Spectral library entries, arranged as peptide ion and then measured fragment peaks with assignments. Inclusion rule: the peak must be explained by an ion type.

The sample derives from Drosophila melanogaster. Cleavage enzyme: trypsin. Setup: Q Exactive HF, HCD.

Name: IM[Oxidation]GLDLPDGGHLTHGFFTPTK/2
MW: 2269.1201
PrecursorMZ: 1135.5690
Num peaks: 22
248.161 9 y2
261.125 9 b2
345.215 36 y3
433.174 18 internal M[Oxidation]GLD
446.265 8 y4
482.263 16 b5-CH4SO
546.258 31 b5
631.351 11 a6
659.336 9 b6
797.414 15 y7
806.399 11 y15(2+)
862.935 16 y16(2+)
934.472 17 y8
1005.514 10 y19(2+)
1035.524 13 y9
1103.572 29 precursor-CH4SO(2+)
1127.066 8 precursor-NH3(2+)
1399.727 32 y13
1593.781 12 y15-H2O
1611.797 100 y15
1724.859 13 y16
1839.882 17 y17
Assignment confidence: confident, 99%

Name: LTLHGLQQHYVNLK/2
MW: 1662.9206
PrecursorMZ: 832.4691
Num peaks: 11
374.240 38 y3
636.366 33 y5
668.861 53 y11(2+)
702.877 37 b12(2+)
725.396 21 y12(2+)
759.426 24 b13(2+)
891.504 33 b8
1029.536 30 y8
1191.643 27 b10
1199.657 100 y10
1290.679 22 b11
Assignment confidence: confident, 99%